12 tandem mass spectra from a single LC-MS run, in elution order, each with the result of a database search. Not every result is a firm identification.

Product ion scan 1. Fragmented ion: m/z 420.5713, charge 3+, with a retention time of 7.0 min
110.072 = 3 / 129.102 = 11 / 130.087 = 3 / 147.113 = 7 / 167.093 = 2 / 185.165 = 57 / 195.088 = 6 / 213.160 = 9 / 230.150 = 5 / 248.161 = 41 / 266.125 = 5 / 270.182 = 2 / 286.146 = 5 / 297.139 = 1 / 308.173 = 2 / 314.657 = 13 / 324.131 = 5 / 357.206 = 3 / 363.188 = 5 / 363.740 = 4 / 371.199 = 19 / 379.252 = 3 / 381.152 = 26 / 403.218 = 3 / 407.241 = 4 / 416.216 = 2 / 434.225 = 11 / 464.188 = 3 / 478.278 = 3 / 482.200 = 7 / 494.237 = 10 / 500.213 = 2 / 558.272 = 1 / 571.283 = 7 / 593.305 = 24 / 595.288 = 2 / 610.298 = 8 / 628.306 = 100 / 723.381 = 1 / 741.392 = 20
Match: VH(ox)NKDLPHRK - 35%
Observed mass: 1258.692 Da
Assignments: y1-H2O at 129.102 | b5 at 610.298 | y1 at 147.113 | y1-NH3 at 130.087 | imm H at 110.072 | b5-NH3^2+ at 297.139 | b6 at 723.381

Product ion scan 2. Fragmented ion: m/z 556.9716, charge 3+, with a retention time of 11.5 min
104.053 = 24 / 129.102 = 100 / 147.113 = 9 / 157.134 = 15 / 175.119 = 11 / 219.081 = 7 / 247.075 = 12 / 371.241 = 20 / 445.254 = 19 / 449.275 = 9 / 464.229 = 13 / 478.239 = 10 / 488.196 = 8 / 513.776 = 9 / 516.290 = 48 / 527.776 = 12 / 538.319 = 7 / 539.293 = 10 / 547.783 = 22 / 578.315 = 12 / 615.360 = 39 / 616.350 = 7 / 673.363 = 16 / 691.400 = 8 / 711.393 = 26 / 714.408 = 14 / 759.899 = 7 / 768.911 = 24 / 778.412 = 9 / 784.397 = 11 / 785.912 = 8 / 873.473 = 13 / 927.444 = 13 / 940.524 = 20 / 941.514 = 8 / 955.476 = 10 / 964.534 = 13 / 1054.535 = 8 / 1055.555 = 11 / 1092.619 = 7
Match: IKDEKDPEVVAQAAR - 75%
Observed mass: 1667.893 Da
Assignments: y5 at 516.290 | y6 at 615.360 | y9 at 940.524 | y4 at 445.254 | b9^2+ at 527.776 | y10 at 1055.555 | y1 at 175.119 | b8^2+ at 478.239 | b8 at 955.476 | y14^2+ at 778.412 | int(DEKD) at 488.196 | b9 at 1054.535

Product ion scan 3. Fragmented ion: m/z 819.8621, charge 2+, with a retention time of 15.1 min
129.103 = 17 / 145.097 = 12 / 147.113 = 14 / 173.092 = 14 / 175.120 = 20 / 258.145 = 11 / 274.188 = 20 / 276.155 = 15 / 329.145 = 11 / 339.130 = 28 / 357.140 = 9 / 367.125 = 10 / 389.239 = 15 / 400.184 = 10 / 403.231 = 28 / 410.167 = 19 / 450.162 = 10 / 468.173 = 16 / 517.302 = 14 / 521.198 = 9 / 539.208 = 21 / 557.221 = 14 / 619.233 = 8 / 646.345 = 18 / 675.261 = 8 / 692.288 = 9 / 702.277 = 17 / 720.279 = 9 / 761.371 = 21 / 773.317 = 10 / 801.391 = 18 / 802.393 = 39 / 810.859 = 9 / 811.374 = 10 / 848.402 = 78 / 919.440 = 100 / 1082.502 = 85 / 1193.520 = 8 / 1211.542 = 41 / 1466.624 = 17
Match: ATN(-nh3)GTEYASDEQIEK - 70%
Observed mass: 1637.710 Da
Assignments: y8 at 919.440 | y9 at 1082.502 | y7 at 848.402 | y10 at 1211.542 | b6-H2O at 539.208 | y6 at 761.371 | b5-H2O at 410.167 | y5 at 646.345 | y1-H2O at 129.103 | b7-H2O at 702.277 | y13 at 1466.624 | y2 at 276.155 | y3 at 389.239 | y1 at 147.113 | b6 at 557.221 | b2 at 173.092 | y4 at 517.302 | a2 at 145.097 | y2-H2O at 258.145 | b8-H2O at 773.317 | parent-H2O^2+ at 810.859 | int(TN(-nh3)GT) at 357.140 | a7 at 692.288 | b7 at 720.279 | y10-H2O at 1193.520

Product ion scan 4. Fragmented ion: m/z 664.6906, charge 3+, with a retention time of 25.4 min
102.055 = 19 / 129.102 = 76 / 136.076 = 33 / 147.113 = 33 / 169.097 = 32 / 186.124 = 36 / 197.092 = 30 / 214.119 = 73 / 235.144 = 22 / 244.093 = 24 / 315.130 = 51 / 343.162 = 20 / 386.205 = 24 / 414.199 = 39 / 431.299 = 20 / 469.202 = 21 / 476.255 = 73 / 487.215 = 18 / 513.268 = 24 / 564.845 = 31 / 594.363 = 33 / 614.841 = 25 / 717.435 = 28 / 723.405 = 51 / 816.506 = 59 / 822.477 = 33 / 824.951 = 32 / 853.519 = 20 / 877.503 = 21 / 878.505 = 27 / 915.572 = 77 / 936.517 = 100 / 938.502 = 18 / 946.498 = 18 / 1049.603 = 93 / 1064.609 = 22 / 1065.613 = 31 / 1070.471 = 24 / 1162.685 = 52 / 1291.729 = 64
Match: VNESGNVEIINVEYGVKK at M+1 - 99%
Elemental formula: C87H143N23O30
Backbone bonds with an ion: 13 of 17
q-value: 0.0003
Organism: Methanococcus maripaludis
Observed mass: 1991.050 Da (M+1 peak)
Assignments: y8 at 936.517 | y9 at 1049.603 | y1-H2O at 129.102 | b2 at 214.119 | y11 at 1291.729 | y10 at 1162.685 | y6 at 723.405 | a2 at 186.124 | y5 at 594.363 | imm Y at 136.076 | y1 at 147.113 | y7 at 822.477 | y15^2+ at 824.951 | b2-NH3 at 197.092 | int(NE) at 244.093 | b5-H2O at 469.202 | b3 at 343.162 | y4 at 431.299 | imm E at 102.055 | b5 at 487.215 | y17^2+ at 946.498

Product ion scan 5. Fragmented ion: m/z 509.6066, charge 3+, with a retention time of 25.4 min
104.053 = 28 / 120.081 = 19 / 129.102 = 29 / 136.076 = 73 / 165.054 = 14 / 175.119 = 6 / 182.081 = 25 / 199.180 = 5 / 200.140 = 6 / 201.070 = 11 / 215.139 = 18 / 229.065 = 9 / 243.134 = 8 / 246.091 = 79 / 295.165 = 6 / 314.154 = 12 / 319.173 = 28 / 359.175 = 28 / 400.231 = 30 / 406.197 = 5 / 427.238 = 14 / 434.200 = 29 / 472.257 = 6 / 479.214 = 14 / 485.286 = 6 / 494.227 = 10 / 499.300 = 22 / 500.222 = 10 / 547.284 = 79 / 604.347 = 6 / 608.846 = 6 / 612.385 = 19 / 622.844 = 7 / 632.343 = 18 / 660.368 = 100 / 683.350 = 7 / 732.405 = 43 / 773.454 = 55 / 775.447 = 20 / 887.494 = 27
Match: KVADAFYPRPVTY - 90%
Elemental formula: C73H107N17O19
Backbone bonds with an ion: 4 of 12
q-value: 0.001
Organism: Methanococcus maripaludis
Observed mass: 1525.798 Da
Assignments: imm Y at 136.076 | y6 at 732.405 | y1 at 182.081 | imm F at 120.081 | b6 at 632.343 | b11^2+ at 622.844 | a6 at 604.347

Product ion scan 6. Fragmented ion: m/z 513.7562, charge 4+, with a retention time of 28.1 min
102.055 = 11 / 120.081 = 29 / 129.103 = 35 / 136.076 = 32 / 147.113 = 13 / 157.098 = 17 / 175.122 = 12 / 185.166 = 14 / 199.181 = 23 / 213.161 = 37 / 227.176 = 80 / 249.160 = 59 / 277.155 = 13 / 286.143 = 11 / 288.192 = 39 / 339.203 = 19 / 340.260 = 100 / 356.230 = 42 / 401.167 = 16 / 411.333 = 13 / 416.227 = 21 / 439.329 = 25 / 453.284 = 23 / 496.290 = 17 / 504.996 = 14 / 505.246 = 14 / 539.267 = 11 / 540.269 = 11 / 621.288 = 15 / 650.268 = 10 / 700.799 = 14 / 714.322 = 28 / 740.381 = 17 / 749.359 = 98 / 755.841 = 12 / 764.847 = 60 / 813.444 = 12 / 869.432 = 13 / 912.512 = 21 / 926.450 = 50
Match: KLNPATGEVLEENPDFLK and a calcium ion in place of two protons (+37.947 Da), position not fixed by the fragments - 40%
Observed mass: 2050.996 Da
Assignments: y13^2+ at 764.847 | b3 at 356.230 | y1-H2O at 129.103 | imm F at 120.081 | y12^2+ at 714.322 | b4 at 453.284 | b3-NH3 at 339.203 | y10^2+ at 621.288 | y1 at 147.113 | y13-H2O^2+ at 755.841 | int(GEV) at 286.143 | imm E at 102.055

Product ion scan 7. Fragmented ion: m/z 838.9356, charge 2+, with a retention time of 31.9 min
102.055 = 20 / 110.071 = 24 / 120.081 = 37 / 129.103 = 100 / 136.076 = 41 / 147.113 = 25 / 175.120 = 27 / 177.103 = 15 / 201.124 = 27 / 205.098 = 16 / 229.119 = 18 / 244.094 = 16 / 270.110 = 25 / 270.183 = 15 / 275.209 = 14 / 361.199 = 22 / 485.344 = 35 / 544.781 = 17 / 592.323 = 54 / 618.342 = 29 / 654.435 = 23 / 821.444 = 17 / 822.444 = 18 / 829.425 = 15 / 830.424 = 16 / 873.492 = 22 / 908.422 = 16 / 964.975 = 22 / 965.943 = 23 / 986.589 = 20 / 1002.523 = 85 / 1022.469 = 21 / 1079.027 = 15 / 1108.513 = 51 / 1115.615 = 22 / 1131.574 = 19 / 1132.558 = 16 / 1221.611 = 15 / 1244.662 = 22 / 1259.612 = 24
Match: VGIFGAEPWTPSMRK at M+1 - 85%
Elemental formula: C77H118N20O20S
Backbone bonds with an ion: 6 of 14
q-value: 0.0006
Organism: Methanococcus maripaludis
Observed mass: 1675.857 Da (M+1 peak)
Assignments: a2 at 129.103 | y8 at 1002.523 | imm F at 120.081 | y5 at 618.342 | y1 at 147.113 | y11 at 1259.612 | imm E at 102.055 | y9 at 1131.574 | parent-H2O^2+ at 829.425 | b3 at 270.183

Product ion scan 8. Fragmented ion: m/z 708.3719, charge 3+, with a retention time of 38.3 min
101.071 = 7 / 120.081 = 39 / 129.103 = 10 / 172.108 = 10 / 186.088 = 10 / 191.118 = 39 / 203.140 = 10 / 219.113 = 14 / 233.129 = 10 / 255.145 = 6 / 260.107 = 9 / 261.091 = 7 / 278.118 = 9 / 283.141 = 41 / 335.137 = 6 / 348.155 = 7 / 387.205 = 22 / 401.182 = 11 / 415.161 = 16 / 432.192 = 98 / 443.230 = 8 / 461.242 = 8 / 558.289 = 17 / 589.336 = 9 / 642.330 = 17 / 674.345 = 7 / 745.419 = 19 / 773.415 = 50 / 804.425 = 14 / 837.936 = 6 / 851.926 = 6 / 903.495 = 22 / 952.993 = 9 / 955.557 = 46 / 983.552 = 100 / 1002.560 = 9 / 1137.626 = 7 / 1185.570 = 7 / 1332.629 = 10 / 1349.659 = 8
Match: AFGQLLEHSSDFKPYSLIA - 55%
Observed mass: 2122.094 Da
Assignments: a2 at 191.118 | imm F at 120.081 | b2 at 219.113 | b12 at 1332.629 | y2 at 203.140 | y17^2+ at 952.993 | imm Q at 101.071 | b11 at 1185.570 | b15-H2O^2+ at 851.926

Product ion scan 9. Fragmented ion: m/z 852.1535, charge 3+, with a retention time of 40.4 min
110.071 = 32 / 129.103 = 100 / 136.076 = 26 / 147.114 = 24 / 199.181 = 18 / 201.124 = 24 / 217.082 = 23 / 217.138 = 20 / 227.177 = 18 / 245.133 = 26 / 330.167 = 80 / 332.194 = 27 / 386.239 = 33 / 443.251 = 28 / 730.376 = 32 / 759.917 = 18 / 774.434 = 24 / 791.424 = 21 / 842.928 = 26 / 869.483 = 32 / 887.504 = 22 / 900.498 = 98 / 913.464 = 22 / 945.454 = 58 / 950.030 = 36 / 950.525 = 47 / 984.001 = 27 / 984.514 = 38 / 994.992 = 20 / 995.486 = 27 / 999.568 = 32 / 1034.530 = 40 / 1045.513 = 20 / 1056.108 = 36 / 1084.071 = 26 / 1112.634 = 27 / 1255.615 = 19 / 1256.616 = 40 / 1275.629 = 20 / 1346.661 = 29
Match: TDIILVVPKDSDIEKLTDIIGQK at M+1 - 90%
Elemental formula: C114H197N27O38
Backbone bonds with an ion: 9 of 22
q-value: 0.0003
Organism: Methanococcus maripaludis
Observed mass: 2553.439 Da (M+1 peak)
Assignments: y1-H2O at 129.103 | y16^2+ at 900.498 | b3 at 330.167 | y17^2+ isotope at 950.525 | y17^2+ at 950.030 | y19^2+ at 1056.108 | y18^2+ at 999.568 | b4 at 443.251 | y20^2+ at 1112.634 | y3 at 332.194 | y1 at 147.114 | y7 at 774.434 | b2 at 217.082

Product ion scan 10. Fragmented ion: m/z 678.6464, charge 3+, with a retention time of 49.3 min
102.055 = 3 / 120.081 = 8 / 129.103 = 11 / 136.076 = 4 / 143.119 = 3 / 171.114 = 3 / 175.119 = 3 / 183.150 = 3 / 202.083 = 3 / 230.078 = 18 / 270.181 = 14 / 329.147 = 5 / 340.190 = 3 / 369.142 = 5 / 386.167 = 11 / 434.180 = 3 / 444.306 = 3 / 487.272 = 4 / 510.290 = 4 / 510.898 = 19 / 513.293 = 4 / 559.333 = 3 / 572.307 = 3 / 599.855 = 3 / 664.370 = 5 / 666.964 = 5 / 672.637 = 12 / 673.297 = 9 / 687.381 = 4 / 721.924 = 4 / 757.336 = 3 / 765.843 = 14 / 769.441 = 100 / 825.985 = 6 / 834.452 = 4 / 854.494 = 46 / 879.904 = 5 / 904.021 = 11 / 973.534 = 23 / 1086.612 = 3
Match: QFLDPVEMAMFNADVIR and a calcium ion in place of two protons (+37.947 Da), position not fixed by the fragments - 40%
Observed mass: 2032.917 Da
Assignments: y13^2+ at 765.843 | parent-H2O^3+ at 672.637 | imm F at 120.081 | y15^2+ at 879.904 | y6 at 687.381 | y7 at 834.452 | y1 at 175.119 | y13-NH3^2+ at 757.336

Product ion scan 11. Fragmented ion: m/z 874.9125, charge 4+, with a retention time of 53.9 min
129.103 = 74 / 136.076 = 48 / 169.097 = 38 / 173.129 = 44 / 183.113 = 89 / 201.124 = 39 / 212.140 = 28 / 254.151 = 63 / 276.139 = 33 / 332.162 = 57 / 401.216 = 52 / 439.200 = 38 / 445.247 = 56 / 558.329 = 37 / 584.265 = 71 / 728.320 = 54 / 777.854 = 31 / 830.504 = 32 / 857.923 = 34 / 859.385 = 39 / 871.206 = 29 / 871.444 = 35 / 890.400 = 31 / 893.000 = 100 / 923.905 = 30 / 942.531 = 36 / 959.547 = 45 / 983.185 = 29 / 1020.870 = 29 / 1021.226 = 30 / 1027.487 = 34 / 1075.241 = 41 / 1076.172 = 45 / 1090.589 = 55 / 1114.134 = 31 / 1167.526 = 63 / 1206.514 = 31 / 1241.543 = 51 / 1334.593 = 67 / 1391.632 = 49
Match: VTAPAYLISVAENDAIEYVSNSPMASENHPER + a sodium ion in place of a proton (+21.982 Da) (site open) - 40%
Observed mass: 3495.621 Da
Assignments: b2-H2O at 183.113 | y10^2+ at 584.265 | y24^2+ at 1334.593 | b3-H2O at 254.151 | y10 at 1167.526 | int(PAY) at 332.162 | int(PAYL) at 445.247 | y13^2+ at 728.320 | y3 at 401.216 | y22^2+ at 1241.543 | imm Y at 136.076 | a2 at 173.129 | b2 at 201.124 | y15^2+ at 859.385 | int(AP) at 169.097 | int(PAYLI) at 558.329 | y14^2+ at 777.854 | y16^2+ at 923.905

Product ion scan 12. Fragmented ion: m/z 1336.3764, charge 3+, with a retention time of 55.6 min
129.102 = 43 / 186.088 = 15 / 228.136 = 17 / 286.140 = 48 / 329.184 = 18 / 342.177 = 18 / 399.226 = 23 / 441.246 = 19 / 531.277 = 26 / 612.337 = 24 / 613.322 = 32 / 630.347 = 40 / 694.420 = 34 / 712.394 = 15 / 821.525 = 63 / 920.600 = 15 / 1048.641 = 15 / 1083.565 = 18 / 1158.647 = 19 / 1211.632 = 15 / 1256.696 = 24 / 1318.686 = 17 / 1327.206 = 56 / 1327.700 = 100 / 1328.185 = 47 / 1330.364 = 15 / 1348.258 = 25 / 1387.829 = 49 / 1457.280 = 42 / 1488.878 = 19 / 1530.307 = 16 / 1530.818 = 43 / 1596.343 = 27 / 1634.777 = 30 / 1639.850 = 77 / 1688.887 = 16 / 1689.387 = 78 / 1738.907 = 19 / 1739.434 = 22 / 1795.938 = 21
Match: not identified
Observed mass: 4006.107 Da

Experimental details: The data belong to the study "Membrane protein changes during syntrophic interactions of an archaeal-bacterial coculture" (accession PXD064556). Organisms in this study: Nitratidesulfovibrio vulgaris str. Hildenborough and Methanococcus maripaludis S2. enzyme=trypsin. The spectra come from Orbitrap Exploris 480, and fragmentation was by HCD.